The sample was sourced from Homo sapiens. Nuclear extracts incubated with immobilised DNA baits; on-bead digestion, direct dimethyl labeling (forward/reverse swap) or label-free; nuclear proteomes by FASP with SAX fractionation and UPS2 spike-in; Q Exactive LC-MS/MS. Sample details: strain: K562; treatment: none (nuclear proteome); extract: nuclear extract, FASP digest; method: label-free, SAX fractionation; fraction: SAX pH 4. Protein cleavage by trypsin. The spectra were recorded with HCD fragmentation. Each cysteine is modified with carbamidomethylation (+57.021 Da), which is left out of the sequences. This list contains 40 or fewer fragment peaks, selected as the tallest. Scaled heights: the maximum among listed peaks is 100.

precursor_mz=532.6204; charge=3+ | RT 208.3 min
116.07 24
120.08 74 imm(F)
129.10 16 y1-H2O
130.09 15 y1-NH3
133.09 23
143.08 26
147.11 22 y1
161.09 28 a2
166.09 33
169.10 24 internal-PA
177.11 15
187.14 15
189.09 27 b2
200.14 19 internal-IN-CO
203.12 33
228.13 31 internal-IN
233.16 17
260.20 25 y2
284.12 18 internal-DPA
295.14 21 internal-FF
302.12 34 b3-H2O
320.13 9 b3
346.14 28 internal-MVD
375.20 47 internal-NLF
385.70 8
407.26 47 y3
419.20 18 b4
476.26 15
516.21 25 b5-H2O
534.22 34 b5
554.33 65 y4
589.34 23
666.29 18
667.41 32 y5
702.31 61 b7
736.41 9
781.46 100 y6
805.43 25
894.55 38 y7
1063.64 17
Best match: STMVDPAINLFFLK (0.99)
Modified residues: none
Calculated mass: 1594.8429 Da
Mass error: -2.2 ppm
Matched intensity: 74%
Cleavages seen: 11 of 13
From protein: Pre-mRNA-splicing regulator WTAP (WTAP, Q15007)
Species: Homo sapiens
Order not shown by the fragments: S1-T2, P6-A7